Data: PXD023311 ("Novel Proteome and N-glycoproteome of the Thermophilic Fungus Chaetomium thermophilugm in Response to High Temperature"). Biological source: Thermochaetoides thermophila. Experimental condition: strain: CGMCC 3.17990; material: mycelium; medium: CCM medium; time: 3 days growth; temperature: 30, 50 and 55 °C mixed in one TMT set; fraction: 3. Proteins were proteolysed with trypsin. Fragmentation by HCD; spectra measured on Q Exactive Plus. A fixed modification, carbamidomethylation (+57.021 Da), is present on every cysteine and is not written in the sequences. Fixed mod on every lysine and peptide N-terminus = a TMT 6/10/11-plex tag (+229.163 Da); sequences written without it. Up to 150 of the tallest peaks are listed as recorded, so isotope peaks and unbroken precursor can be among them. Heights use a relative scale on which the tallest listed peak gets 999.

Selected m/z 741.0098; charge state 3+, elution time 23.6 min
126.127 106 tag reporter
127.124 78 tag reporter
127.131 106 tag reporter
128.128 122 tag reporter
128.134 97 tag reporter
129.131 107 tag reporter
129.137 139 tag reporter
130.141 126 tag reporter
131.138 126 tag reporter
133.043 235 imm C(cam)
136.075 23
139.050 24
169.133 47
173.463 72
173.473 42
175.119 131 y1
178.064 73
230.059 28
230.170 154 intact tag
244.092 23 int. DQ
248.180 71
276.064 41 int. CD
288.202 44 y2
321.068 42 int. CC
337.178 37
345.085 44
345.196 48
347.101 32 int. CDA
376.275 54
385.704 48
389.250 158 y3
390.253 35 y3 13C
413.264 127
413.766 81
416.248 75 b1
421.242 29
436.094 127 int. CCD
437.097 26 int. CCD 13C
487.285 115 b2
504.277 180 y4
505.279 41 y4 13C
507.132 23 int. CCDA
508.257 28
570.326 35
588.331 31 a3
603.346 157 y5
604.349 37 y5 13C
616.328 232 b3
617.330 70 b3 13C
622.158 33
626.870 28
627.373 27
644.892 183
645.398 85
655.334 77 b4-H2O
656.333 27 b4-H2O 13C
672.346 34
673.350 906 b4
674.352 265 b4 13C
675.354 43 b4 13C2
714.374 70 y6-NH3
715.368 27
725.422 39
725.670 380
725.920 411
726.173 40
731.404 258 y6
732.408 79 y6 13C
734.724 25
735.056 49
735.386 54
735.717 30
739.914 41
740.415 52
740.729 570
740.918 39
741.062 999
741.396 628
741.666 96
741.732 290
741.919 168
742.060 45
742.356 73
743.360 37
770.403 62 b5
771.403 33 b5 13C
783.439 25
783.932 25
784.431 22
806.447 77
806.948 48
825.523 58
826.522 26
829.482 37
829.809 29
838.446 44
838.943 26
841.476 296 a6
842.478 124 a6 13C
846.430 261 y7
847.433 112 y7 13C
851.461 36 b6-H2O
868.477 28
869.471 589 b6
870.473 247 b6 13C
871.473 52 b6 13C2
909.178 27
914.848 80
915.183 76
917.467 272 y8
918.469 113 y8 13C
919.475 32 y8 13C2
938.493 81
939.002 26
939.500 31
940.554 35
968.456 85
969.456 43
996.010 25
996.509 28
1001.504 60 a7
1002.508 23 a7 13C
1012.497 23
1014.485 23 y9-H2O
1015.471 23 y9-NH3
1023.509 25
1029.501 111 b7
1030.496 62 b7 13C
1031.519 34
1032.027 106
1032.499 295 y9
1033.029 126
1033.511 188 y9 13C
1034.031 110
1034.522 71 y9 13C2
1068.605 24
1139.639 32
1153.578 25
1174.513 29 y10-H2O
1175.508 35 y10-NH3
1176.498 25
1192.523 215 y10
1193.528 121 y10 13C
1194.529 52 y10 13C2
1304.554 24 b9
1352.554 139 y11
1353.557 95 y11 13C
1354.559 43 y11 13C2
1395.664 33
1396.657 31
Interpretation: WAEGPVCCDADQVDTLR
Conf.: 0.99
Close rivals: n/a
Precursor mass error: -3.0 ppm
Explained intensity: 55%
Cleavages seen: 16 of 16
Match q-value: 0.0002
Neutral mass: 2220.008 Da